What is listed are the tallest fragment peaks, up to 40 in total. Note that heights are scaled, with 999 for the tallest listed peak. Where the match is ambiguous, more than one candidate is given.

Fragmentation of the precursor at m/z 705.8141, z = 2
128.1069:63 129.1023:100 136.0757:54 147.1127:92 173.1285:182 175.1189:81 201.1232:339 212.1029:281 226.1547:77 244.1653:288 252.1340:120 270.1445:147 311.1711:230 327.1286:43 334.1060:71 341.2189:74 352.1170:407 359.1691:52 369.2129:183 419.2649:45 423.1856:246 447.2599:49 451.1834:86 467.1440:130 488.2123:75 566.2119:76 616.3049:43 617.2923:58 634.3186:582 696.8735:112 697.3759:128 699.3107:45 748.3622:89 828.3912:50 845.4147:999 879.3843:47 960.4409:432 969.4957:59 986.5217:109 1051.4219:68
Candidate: VTC[+47.9847]VDPNPNFEK - 0.90
Mass error: +0.2 ppm; Share of listed intensity explained: 66%; Cleavages seen: 7 of 11; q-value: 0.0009; From protein: Thiol S-methyltransferase TMT1B (Tmt1b, Q9DD20); Position in protein: 94-105; Measured neutral mass: 1409.614 Da
Peaks accounted for:
* 129.1023 = y1-H2O
* 147.1127 = y1
* 173.1285 = a2
* 201.1232 = b2
* 212.1029 = int(PN)
* 327.1286 = int(DPN)
* 334.1060 = b3-H2O
* 352.1170 = b3
* 359.1691 = int(PNF)
* 451.1834 = b4
* 467.1440 = int(TC[+47.9847]VD)
* 488.2123 = int(PNFE)
* 566.2119 = b5
* 616.3049 = y5-H2O
* 617.2923 = y5-NH3
* 634.3186 = y5
* 699.3107 = int(PNPNFE)
* 748.3622 = y6
* 828.3912 = y7-NH3
* 845.4147 = y7
* 960.4409 = y8

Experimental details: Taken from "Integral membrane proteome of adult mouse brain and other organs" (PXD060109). Sample: Mus musculus. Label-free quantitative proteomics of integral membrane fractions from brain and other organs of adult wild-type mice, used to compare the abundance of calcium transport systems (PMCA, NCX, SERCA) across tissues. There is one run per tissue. The sample: genotype: wild type; material: kidney; extract: integral membrane fraction (carbonate-extracted); time: adult. The proteins had been digested by trypsin.